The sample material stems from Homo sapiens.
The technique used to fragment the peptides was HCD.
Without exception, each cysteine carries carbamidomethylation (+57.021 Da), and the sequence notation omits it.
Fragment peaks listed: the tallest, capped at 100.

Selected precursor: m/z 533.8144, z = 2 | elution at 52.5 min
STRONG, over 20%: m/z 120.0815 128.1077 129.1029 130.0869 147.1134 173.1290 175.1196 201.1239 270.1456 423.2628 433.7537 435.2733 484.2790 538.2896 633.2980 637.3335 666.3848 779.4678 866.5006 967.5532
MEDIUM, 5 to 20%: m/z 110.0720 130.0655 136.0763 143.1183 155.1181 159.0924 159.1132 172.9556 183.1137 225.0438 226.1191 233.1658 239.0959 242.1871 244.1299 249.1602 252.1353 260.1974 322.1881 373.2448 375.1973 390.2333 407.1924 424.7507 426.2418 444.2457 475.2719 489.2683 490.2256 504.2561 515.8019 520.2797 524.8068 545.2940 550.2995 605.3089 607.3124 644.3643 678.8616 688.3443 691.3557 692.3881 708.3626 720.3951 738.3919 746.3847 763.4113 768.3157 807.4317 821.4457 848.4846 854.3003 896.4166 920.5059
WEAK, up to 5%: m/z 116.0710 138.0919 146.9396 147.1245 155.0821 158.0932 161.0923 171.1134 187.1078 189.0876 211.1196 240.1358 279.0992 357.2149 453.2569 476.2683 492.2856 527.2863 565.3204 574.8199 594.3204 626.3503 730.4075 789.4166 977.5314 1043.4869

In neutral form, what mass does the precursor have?
In daltons, 1065.614, from (m/z − 1.00728) × 2.

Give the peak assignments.
y1: 147.11
y2: 260.20
y3: 423.26
y4: 538.29
y5: 666.38
y6: 779.47
y6^2: 390.23
y7: 866.50
y7^2: 433.75
y8: 967.55
y8^2: 484.28
b2: 201.12
b6: 644.36
b7: 807.43
b8: 920.51
y1-H2O: 129.10
y1-NH3: 130.09
y2-H2O: 242.19
y4-H2O: 520.28
y7-H2O: 848.48
y7-H2O^2: 424.75
y8-H2O^2: 475.27
b2-H2O: 183.11
b3-H2O: 270.15
b6-H2O: 626.35
b7-H2O: 789.42
a2: 173.13
precursor-H2O^2: 524.81
TS-CO internal: 161.09
TS internal: 189.09
KD internal: 244.13
DY internal: 279.10
LKD internal: 357.21
KDY internal: 407.19
SLKD internal: 444.25
Y immonium: 136.08

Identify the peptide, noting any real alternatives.
#1 VTSLKDYIK, secure, 99%

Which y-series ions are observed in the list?
y1, y2, y3, y4, y5, y6, y7 and y8.

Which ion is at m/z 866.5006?
m/z 866.5006, ion y7, the last 7 residues (SLKDYIK), charge 1+.

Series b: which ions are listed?
b2, b6, b7 and b8.

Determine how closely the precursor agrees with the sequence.
By calculation the m/z is 533.8108, which means an error of +6.8 ppm.